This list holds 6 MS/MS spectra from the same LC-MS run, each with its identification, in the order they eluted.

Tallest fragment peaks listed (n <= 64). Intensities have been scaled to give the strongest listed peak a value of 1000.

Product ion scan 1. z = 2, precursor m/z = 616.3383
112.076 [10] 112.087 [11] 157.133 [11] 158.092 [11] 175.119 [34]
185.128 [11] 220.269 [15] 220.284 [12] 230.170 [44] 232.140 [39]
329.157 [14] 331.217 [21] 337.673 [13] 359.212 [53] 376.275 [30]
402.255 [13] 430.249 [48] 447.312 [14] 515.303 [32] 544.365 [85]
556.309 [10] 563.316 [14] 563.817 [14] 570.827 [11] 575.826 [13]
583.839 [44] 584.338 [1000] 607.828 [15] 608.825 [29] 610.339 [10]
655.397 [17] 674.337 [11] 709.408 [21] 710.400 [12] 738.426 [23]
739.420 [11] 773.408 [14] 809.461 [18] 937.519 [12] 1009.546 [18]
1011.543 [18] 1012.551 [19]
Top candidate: [TMT6plex]-EAPM[Oxidation]VINGR, fairly confident
Calculated monoisotopic mass: 1230.6593 Da
Peak assignments:
112.087  imm(R-NH3)
158.092  y1-NH3
175.119  y1
230.170  tag ion
232.140  y2
329.157  y3-NH3
331.217  a1
359.212  b1
402.255  a2
430.249  b2
584.338  p-CH4SO^2
607.828  p-NH3^2
610.339  b4-CH4SO
674.337  b4
709.408  b5-CH4SO
738.426  y7-CH4SO
773.408  b5
809.461  y8-CH4SO

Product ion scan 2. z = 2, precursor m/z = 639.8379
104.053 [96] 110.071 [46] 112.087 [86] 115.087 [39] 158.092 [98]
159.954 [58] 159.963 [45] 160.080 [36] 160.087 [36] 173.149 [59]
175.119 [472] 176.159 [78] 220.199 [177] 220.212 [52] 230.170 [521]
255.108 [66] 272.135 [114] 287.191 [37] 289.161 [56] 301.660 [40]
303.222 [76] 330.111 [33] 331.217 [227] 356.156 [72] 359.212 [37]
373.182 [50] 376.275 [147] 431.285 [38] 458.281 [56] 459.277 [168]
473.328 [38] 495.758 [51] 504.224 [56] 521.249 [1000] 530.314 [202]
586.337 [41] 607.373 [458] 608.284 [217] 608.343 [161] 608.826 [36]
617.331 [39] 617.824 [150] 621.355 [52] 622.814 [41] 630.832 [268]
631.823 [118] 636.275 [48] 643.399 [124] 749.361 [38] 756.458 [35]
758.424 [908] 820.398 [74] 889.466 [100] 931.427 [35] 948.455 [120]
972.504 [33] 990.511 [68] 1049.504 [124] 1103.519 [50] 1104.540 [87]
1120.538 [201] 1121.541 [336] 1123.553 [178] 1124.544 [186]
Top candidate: [TMT6plex]-TQALDMTNR, confident
Calculated monoisotopic mass: 1277.6601 Da
Peak assignments:
104.053  imm(M)
112.087  imm(R-NH3)
158.092  y1-NH3
175.119  y1
230.170  tag ion
272.135  y2-NH3
289.161  y2
303.222  a1
331.217  b1
373.182  y3-NH3
431.285  a2
459.277  b2
504.224  y4-NH3
521.249  y4
530.314  b3
630.832  p-H2O^2
636.275  y5
643.399  b4
749.361  y6
758.424  b5
820.398  y7
889.466  b6
931.427  y8-NH3
948.455  y8
972.504  b7-H2O
990.511  b7

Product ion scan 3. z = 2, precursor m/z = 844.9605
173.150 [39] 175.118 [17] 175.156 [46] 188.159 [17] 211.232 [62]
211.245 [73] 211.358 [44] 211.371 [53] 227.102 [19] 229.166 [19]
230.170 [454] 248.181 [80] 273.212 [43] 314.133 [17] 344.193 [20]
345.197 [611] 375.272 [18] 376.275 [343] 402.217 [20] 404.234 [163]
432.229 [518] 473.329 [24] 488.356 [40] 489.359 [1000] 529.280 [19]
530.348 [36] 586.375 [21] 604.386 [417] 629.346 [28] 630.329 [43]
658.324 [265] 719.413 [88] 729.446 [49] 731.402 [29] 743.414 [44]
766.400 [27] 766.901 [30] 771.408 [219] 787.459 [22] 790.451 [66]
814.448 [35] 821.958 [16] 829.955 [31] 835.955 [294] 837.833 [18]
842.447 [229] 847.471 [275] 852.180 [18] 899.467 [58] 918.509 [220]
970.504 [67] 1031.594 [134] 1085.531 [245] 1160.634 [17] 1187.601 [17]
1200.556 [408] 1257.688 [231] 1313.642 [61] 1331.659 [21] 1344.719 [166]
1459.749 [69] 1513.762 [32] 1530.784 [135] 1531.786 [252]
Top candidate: [TMT6plex]-DSPELAGADDLK[TMT6plex], confident
Calculated monoisotopic mass: 1687.9034 Da
Peak assignments:
227.102  int. PE
230.170  tag ion
314.133  int. SPE
345.197  b1
376.275  y1
404.234  a2
432.229  b2
489.359  y2
529.280  b3
586.375  y3-H2O
604.386  y3
629.346  y10^2
630.329  a4
658.324  b4
719.413  y4
743.414  a5
771.408  b5
790.451  y5
814.448  a6
835.955  p-H2O^2
842.447  b6
847.471  y6
899.467  b7
918.509  y7
970.504  b8
1031.594  y8
1085.531  b9
1160.634  y9
1200.556  b10
1257.688  y10
1313.642  b11
1344.719  y11

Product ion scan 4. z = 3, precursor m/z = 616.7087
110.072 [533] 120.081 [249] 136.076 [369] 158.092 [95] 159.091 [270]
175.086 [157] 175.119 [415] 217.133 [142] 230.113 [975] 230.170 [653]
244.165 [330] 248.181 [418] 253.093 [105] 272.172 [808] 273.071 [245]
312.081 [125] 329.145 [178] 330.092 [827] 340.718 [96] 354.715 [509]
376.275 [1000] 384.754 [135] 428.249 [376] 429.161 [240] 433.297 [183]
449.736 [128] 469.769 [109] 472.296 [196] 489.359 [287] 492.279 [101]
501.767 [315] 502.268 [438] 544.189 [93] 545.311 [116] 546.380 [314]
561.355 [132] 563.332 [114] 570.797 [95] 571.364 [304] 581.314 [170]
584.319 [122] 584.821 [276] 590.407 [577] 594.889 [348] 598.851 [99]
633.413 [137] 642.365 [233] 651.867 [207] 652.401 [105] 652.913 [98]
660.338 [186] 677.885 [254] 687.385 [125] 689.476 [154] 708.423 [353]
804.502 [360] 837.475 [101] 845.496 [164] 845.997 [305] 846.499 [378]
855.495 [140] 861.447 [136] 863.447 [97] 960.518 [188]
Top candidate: [TMT6plex]-SLDDLK[TMT6plex]GDAVK[TMT6plex], fairly confident
Calculated monoisotopic mass: 1847.0973 Da
Peak assignments:
230.170  tag ion
376.275  y1
545.311  b3
546.380  y3
594.889  y7^2
651.867  b8^2
652.401  y8^2
660.338  b4
687.385  b9^2

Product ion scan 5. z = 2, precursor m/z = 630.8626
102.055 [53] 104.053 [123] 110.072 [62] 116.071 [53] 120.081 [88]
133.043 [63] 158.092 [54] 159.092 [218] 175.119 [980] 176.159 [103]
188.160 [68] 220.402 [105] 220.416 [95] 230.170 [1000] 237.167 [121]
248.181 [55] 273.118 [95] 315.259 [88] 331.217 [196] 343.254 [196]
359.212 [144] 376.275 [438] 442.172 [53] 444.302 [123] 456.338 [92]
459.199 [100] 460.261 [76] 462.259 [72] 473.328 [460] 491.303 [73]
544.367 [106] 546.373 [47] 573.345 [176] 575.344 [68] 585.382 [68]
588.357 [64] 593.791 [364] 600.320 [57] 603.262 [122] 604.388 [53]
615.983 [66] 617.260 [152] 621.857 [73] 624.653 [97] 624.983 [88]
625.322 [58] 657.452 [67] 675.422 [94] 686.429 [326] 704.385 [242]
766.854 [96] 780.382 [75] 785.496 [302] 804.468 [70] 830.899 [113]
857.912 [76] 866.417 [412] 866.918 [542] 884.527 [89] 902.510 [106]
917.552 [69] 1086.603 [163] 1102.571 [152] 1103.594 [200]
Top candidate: [TMT6plex]-ETLLVWDR, confident
Calculated monoisotopic mass: 1259.7077 Da
Peak assignments:
102.055  imm(E)
158.092  y1-NH3
159.092  imm(W)
175.119  y1
230.170  tag ion
273.118  y2-NH3
331.217  a1
359.212  b1
459.199  y3-NH3
460.261  b2
573.345  b3
621.857  p-H2O^2
686.429  b4
785.496  b5
902.510  y7
1086.603  b7
Further peaks fit a co-eluting peptide: [TMT6plex]-LIEALDK[TMT6plex]/2 at m/z 630.40, with y1 376.275, b2 456.338, y2 491.303, b3 585.382, y3 604.388, y4 675.422, y5 804.468, b6 884.527, y6 917.552

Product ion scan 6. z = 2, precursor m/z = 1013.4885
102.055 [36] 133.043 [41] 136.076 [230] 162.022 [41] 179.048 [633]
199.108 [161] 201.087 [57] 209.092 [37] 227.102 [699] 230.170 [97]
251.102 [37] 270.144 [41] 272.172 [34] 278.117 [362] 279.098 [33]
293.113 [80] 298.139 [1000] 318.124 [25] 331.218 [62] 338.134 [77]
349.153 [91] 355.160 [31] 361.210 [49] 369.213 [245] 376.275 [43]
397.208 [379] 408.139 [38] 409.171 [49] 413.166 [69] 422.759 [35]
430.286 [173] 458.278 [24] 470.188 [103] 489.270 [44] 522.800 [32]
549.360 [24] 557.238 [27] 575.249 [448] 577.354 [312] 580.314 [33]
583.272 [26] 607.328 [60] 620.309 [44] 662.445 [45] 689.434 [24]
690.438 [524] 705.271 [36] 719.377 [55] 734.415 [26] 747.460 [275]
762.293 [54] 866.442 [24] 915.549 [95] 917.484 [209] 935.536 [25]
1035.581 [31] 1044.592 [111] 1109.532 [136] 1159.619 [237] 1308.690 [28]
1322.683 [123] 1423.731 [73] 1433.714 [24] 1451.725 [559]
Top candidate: [TMT6plex]-TVFIGPAEDYEPEAVC[Carbamidomethyl], confident
Calculated monoisotopic mass: 2024.9604 Da
Peak assignments:
102.055  imm(E)
133.043  imm(C(cam))
136.076  imm(Y)
179.048  y1
199.108  int. EP-CO
201.087  int. AE
209.092  int. EP-H2O
227.102  int. EP
230.170  tag ion
251.102  int. DY-CO
278.117  y2
279.098  int. DY
293.113  int. YE
298.139  int. PAE
331.218  b1
349.153  y3
355.160  int. GPAE
397.208  int. PEAV
408.139  int. EDY
413.166  int. PAED
430.286  b2
549.360  a3
557.238  y5-H2O
575.249  y5
577.354  b3
662.445  a4
690.438  b4
705.271  int. PAEDYE
747.460  b5
915.549  b7
1044.592  b8
1159.619  b9
1322.683  b10
1423.731  a11
1433.714  b11-H2O
1451.725  b11
Further peaks fit a co-eluting peptide: [TMT6plex]-MQMVFQDPYASLNPR/2 at m/z 1013.51, with y2 272.172, b2 489.270, b3 620.309, b4 719.377, b5 866.442, y8 917.484, b7 1109.532

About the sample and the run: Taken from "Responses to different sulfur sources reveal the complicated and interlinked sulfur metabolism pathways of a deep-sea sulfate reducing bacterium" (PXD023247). The analysed material came from Oceanidesulfovibrio marinus. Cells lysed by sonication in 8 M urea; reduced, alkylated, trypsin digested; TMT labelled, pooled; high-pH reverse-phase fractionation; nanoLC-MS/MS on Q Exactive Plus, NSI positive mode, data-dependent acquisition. Experimental condition: run type: fraction series; strain: CS1; material: cells. Protease: trypsin. Fragmentation was carried out by HCD, with Q Exactive Plus as the instrument.